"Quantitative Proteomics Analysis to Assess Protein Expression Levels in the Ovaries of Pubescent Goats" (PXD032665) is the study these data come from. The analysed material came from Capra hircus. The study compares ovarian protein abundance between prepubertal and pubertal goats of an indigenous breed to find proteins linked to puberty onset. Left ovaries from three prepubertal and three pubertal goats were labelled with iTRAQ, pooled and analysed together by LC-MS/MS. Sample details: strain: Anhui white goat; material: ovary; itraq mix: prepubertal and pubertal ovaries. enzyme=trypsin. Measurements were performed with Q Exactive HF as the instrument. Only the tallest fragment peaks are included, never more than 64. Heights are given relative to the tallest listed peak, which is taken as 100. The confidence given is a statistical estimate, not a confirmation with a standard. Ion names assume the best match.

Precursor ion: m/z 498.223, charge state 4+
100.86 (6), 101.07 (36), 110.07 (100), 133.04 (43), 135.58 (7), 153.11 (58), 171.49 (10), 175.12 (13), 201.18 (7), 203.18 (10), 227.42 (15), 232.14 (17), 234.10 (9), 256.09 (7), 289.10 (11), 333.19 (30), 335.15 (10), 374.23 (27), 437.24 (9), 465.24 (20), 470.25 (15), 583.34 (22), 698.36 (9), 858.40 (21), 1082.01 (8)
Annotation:
ion	m/z
y1 +R	175.12
y2 +G	232.14
y3 +T	333.19
y4 +H	470.25
y5 +L	583.34
y6 +D	698.36
y7 +C[Carbamidomethyl]	858.40
b1 +[iTRAQ8plex]-C[Carbamidomethyl]	465.24
a1	437.24
QC[Carbamidomethyl] internal	289.10
immonium Q	101.07
immonium H	110.07
immonium C(cam)	133.04
Top hit: [iTRAQ8plex]-C[Carbamidomethyl]QC[Carbamidomethyl]QGGHC[Carbamidomethyl]DLHTGR (prob. 0.99)
Elemental formula: C70[13C]7H124N29[15N]O26S3
Monoisotopic mass: 1988.8670 Da
Share of listed intensity explained: 66%
Bond coverage: 8 of 13
Stretches of unproven order: Q2-H7